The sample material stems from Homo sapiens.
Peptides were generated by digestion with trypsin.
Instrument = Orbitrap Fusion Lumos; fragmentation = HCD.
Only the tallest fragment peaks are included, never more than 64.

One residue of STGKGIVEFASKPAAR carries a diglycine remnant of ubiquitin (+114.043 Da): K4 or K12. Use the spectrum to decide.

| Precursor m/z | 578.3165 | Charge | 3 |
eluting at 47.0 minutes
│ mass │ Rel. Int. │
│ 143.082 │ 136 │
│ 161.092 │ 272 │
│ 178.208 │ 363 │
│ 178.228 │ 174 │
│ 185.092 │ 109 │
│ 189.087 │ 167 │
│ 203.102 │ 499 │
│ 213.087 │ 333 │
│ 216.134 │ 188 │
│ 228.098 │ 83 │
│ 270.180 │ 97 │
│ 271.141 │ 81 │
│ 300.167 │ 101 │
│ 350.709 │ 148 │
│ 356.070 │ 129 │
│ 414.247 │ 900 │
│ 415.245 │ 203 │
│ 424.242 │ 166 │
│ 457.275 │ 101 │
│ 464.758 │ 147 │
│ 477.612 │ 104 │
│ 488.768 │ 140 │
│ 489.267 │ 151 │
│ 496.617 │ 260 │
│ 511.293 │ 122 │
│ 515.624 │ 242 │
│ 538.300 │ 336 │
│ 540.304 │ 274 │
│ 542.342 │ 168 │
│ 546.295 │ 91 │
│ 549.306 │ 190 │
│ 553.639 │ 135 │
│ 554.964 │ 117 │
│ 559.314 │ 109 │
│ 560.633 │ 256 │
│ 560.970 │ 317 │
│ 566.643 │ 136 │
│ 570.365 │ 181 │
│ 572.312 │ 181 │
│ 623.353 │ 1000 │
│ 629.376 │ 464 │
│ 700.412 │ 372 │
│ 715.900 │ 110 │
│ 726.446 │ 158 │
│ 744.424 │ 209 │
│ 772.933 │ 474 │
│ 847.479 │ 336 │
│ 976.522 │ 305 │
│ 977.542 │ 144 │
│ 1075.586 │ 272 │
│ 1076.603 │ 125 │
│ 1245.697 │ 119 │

The fragment evidence, y12++ at 623.353, y6 at 629.376 and y7 at 700.412, agrees with K4 but not with K12. The modification is assigned to K4: STGK[GG]GIVEFASKPAAR.

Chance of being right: 0.99
Peak annotations:
143.082,int. AA
161.092,a2
189.087,b2
216.134,int. SK
228.098,b3-H2O
270.180,int. GIV
300.167,y3-NH3
350.709,y7++
414.247,y4
424.242,y8++
488.768,y9++
489.267,y9++ isotope
496.617,y13+++
515.624,y14+++
538.300,y10++
542.342,y5
549.306,y15+++
572.312,parent-H2O+++
623.353,y12++
629.376,y6
700.412,y7
744.424,y13++
772.933,y14++
847.479,y8
976.522,y9
1075.586,y10
1245.697,y12